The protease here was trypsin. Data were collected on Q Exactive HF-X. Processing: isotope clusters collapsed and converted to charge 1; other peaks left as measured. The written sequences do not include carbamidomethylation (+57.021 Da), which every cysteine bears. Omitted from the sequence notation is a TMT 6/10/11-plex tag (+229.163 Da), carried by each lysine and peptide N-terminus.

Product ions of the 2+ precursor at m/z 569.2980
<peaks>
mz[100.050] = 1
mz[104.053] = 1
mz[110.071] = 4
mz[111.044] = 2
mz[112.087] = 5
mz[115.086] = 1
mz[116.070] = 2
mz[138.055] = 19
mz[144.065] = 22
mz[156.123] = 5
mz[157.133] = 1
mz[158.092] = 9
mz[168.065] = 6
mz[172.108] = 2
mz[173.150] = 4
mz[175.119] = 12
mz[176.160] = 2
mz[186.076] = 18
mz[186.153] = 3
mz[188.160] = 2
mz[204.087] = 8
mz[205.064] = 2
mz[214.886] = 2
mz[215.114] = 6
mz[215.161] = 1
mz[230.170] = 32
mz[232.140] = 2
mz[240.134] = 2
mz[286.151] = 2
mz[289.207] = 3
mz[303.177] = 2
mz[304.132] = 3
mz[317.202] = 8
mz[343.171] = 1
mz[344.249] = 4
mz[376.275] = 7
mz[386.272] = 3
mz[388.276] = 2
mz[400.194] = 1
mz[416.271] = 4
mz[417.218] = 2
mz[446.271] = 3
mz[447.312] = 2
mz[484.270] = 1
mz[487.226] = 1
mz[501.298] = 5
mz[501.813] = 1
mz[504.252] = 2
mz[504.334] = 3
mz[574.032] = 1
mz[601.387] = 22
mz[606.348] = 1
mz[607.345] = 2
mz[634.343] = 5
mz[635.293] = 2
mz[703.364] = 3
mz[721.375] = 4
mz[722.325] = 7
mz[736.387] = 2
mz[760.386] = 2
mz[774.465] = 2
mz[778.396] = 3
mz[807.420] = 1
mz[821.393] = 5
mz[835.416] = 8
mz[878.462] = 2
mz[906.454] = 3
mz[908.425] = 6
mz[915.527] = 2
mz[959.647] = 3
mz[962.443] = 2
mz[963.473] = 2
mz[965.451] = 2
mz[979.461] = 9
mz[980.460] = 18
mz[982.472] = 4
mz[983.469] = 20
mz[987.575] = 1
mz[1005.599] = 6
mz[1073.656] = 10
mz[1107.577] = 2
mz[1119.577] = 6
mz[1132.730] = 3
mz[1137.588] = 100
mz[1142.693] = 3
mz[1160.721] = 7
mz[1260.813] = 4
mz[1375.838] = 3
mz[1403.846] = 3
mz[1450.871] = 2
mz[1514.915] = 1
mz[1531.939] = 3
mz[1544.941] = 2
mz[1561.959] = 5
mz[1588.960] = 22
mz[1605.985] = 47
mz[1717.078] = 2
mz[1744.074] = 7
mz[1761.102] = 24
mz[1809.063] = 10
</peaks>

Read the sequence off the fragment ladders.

The precursor at m/z 569.2980, charge 2+, has a neutral mass of 1136.581 Da.

y series read C-terminus first; origin at water plus a proton (19.018):
y1 175.119: +156.101 = R
y2 232.140: +57.021 = G
y3 303.177: +71.037 = A
y 417.218: +114.041 = a mass that would fit N, or G + G
y 504.252: +87.034 = S
y 635.293: +131.041 = M
y 722.325: +87.032 = S
y 821.393: +99.068 = V
Delta (MH+ - last y): 316.20 = S with the terminal +229.16

Starting from a proton (1.007), the b series reads from the N-terminus:
b1 317.202: +316.195 = S with the terminal +229.16
b2 416.271: +99.069 = V
b4 634.343: +218.072 = possibly A + M(+15.99), or M + S (order not shown)
b5 721.375: +87.032 = S
b6 778.396: +57.021 = G
b7 835.416: +57.020 = G
b8 906.454: +71.038 = A
b9 963.473: +57.019 = G
Step from the final b ion to the whole peptide (MH+ - H2O): 156.11 = R

The peptide SVSMSGGAGR is the match, with a theoretical mass of 1136.581 Da.

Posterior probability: 0.99
Peak labels:
- prec, 1137.588
- intact tag, 230.170
- y1, 175.119
- y1-NH3, 158.092
- b7, 835.416
- b1, 317.202
- y8, 722.325
- y2-NH3, 215.114
- b4, 634.343
- imm R-NH3, 112.087
- y9, 821.393
- b2, 416.271
- b5, 721.375
- b8, 906.454
- a1, 289.207
- b5-H2O, 703.364
- b6, 778.396
- a2, 388.276
- y5, 417.218
- y6, 504.252
- b6-H2O, 760.386
- a8, 878.462
- y7, 635.293
- y3-NH3, 286.151
- y3, 303.177
- b9, 963.473
- y2, 232.140
- a4, 606.348
- y6-NH3, 487.226
- y4-NH3, 343.171
- y5-NH3, 400.194
- a7, 807.420
- imm M, 104.053